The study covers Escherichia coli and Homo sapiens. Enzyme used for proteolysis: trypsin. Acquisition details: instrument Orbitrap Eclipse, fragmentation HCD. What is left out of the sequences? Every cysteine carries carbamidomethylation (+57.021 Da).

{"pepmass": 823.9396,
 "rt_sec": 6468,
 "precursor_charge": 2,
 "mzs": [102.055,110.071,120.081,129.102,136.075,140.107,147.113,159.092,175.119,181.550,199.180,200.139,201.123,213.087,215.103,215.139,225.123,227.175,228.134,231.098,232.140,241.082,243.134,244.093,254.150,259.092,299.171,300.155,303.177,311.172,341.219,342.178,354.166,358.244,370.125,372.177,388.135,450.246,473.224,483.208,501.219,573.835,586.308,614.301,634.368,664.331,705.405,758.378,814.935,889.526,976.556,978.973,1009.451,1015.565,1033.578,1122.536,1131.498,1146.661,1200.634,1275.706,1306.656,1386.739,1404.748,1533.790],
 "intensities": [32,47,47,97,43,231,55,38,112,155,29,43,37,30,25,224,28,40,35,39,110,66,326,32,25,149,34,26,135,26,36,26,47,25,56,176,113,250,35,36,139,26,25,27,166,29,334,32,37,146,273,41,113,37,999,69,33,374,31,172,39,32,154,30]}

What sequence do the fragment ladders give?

The neutral mass of the precursor (m/z 823.9396, 2+) is 1645.865 Da.

y series read C-terminus first; origin at water plus a proton (19.018):
y1 175.119: +156.101 = R
y2 232.140: +57.021 = G
y3 303.177: +71.037 = A
y4 450.246: +147.069 = F
y? 634.368: +184.122 = a gap consistent with A + L/I
y? 705.405: +71.037 = A
y? 889.526: +184.121 = a gap consistent with A + L/I
y? 976.556: +87.030 = S
y? 1033.578: +57.022 = G
y? 1146.661: +113.083 = L/I
y? 1275.706: +129.045 = E
y? 1404.748: +129.042 = E
y? 1533.790: +129.042 = E
How far from the last y ion to MH+? 113.08 = L/I

b series | from N-terminus | start H+ (1.007):
b2 243.134: +242.127 = a gap consistent with E + L/I, or K + N
b3 372.177: +129.043 = E
b4 501.219: +129.042 = E
b5 614.301: +113.082 = L/I

The steps fix LEEELGS<184.121>A<184.122>FAGR, where a mass stands for residues that they leave open. L = Leu or Ile.

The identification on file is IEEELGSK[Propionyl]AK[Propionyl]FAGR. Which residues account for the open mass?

K[Propionyl] weighs 184.121, for the gap of 184.121.
K[Propionyl] weighs 184.121, for the gap of 184.122.
Calculated mass 1645.868 Da; observed 1645.865 Da.

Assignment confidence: very likely
Fragment ions:
| m/z | ion |
|---|---|
| 102.055 | imm. E |
| 120.081 | imm. F |
| 175.119 | y(1) |
| 215.139 | a(2) |
| 225.123 | b(2)-H2O |
| 231.098 | EE-CO internal |
| 232.140 | y(2) |
| 241.082 | EE-H2O internal |
| 243.134 | b(2) |
| 259.092 | EE internal |
| 300.155 | ELG internal |
| 303.177 | y(3) |
| 354.166 | b(3)-H2O |
| 370.125 | EEE-H2O internal |
| 372.177 | b(3) |
| 388.135 | EEE internal |
| 450.246 | y(4) |
| 473.224 | a(4) |
| 483.208 | b(4)-H2O |
| 501.219 | b(4) |
| 573.835 | y(10)++ |
| 586.308 | a(5) |
| 614.301 | b(5) |
| 634.368 | y(5) |
| 705.405 | y(6) |
| 814.935 | prec-H2O++ |
| 889.526 | y(7) |
| 976.556 | y(8) |
| 1015.565 | y(9)-H2O |
| 1033.578 | y(9) |
| 1146.661 | y(10) |
| 1275.706 | y(11) |
| 1386.739 | y(12)-H2O |
| 1404.748 | y(12) |
| 1533.790 | y(13) |